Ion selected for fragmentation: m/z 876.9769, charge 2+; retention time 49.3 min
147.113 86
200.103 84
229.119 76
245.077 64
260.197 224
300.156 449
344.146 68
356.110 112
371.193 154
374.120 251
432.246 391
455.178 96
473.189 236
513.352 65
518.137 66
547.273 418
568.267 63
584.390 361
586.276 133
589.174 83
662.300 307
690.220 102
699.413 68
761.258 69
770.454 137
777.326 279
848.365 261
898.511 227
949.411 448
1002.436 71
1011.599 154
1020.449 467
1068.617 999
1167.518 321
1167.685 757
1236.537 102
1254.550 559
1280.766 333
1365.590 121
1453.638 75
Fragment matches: 200.103 is internal QA, 229.119 is internal EV, 245.077 is b2+, 344.146 is internal DEV, 356.110 is b3-H2O+, 374.120 is b3+, 455.178 is b4-H2O+, 473.189 is b4+, 513.352 is y4+, 568.267 is b5-H2O+, 584.390 is y5+, 586.276 is b5+, 699.413 is y6+, 770.454 is y7+, 898.511 is y8+, 1011.599 is y9+, 1068.617 is y10+, 1167.685 is y11+, 1280.766 is y12+
Top hit: EDEVIVGLQADAPLKR - 0.99
Modified residues: none
Precursor error: -1.4 ppm
Backbone bonds with an ion: 11 of 15
Protein match: Formate acetyltransferase (pflB, A0AAE6IX37)
Stretches of unproven order: E1-D2, P13-R16
Likely interfering peptide: ADIAQSFATADDDGDIK, charge 2, m/z 876.90; its peaks: 147.113 is y1+, 260.197 is y2+, 300.156 is b3+, 371.193 is b4+, 432.246 is y4+, 547.273 is y5+, 662.300 is y6+, 777.326 is y7+, 848.365 is y8+, 949.411 is y9+, 1020.449 is y10+, 1167.518 is y11+, 1254.550 is y12+, 1453.638 is y14+

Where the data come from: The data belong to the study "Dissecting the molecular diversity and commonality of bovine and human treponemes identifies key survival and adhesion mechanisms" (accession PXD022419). The protease used was trypsin. Acquisition was done on Q Exactive.